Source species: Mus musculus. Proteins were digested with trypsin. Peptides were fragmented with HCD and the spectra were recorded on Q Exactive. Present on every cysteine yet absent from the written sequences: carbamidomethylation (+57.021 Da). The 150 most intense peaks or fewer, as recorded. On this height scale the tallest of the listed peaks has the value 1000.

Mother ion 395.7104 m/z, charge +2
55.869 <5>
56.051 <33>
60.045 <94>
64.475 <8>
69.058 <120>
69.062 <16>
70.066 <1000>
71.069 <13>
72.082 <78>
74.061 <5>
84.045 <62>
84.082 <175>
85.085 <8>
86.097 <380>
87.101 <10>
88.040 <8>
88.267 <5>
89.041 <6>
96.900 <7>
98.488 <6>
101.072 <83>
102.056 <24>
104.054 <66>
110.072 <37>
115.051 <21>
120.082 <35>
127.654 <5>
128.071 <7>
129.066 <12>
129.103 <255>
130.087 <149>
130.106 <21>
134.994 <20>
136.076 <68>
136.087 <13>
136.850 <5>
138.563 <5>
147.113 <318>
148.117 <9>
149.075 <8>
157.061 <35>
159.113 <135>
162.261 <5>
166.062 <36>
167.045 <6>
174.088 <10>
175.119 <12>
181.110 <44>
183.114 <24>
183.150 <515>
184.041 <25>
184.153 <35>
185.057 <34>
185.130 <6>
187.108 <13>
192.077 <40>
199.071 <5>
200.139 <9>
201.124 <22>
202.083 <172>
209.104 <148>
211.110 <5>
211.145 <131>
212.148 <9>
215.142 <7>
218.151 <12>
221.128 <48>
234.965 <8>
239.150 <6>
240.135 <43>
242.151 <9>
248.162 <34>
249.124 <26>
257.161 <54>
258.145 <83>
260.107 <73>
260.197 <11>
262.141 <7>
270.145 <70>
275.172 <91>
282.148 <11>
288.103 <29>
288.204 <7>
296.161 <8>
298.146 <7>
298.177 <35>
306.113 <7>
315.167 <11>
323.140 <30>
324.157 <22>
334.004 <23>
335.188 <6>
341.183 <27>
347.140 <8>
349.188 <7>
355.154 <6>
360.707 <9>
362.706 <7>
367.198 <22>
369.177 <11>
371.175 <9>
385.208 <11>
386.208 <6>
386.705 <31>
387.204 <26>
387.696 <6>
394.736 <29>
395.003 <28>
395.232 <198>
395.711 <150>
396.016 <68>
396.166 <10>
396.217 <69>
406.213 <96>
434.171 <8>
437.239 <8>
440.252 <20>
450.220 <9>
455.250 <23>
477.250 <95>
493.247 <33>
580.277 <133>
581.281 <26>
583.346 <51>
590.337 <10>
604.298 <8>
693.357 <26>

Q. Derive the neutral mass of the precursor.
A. It comes to 789.406 Da, via (m/z − 1.00728) × 2.

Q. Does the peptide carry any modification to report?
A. No reportable modification.

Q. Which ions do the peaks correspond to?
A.
60.045 immonium S
70.066 immonium P
71.069 immonium P isotope
84.045 immonium Q-NH3
84.082 immonium K-NH3
85.085 immonium K-NH3 isotope
86.097 immonium L/I
87.101 immonium L/I isotope
101.072 immonium Q
104.054 immonium M
129.103 y(1)-H2O
130.087 y(1)-NH3
130.106 y(1)-H2O isotope
147.113 y(1)
148.117 y(1) isotope
183.114 LS-H2O internal
183.150 a(2)
184.153 a(2) isotope
201.124 LS internal
211.145 b(2)
212.148 b(2) isotope
257.161 y(2)-H2O
258.145 y(2)-NH3
260.107 MQ internal
275.172 y(2)
288.103 SSM-H2O internal
298.177 b(3)
306.113 SSM internal
347.140 SMQ internal
367.198 b(4)-H2O
385.208 b(4)
386.208 b(4) isotope
386.705 p-H2O++
387.204 p-H2O++ isotope
395.711 p++
396.217 p++ isotope
406.213 y(3)
434.171 SSMQ internal
493.247 y(4)
580.277 y(5)
581.281 y(5) isotope
693.357 y(6)

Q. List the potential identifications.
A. PLSSMQK (prob. 99%)